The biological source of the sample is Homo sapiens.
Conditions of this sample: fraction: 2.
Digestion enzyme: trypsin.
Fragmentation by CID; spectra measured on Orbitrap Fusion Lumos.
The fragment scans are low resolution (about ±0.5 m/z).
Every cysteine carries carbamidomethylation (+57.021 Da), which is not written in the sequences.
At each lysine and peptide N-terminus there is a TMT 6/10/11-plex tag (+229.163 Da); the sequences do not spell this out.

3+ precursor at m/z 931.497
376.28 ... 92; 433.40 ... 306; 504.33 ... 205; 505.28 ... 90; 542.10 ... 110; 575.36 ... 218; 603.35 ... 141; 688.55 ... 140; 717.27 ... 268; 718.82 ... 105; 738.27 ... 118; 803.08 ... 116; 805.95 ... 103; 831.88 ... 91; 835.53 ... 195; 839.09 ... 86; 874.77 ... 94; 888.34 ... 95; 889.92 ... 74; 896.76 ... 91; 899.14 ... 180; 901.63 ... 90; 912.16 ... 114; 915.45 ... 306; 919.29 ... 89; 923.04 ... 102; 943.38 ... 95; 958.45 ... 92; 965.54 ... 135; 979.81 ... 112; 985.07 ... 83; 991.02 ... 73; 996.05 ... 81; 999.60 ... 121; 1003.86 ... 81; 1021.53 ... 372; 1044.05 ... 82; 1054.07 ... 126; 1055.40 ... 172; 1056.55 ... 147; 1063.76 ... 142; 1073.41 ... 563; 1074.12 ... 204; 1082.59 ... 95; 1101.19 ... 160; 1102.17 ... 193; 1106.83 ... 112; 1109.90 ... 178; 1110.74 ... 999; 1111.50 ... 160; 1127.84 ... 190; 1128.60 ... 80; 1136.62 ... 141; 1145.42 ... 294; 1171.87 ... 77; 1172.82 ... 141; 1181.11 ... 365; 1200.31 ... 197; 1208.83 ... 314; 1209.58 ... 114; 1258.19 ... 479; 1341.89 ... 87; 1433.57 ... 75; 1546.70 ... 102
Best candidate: EPFPGWIDNFNGPSGLFIAAGK (99%)
Molecular formula: C127[13C]8H196N28[15N]2O34 | Cleavages seen: 10 of 21 | Protein's organism: Homo sapiens | Precursor neutral mass: 2791.469 Da | Residues the ladder does not order: E1-F3, P4-W6, I7-N11, G12-G15
Assignments: {"376.28": "y1", "433.40": "y2", "504.33": "y3", "505.28": "y3 iso1", "575.36": "y4", "603.35": "b3", "688.55": "y5", "835.53": "y6", "915.45": "a6", "923.04": "b15^2", "943.38": "b6", "979.81": "b16^2", "1044.05": "b17-H2O^2", "1109.90": "b18^2", "1145.42": "b19^2", "1200.31": "b21-H2O^2", "1208.83": "b21^2 or y21-H2O^2", "1546.70": "b11"}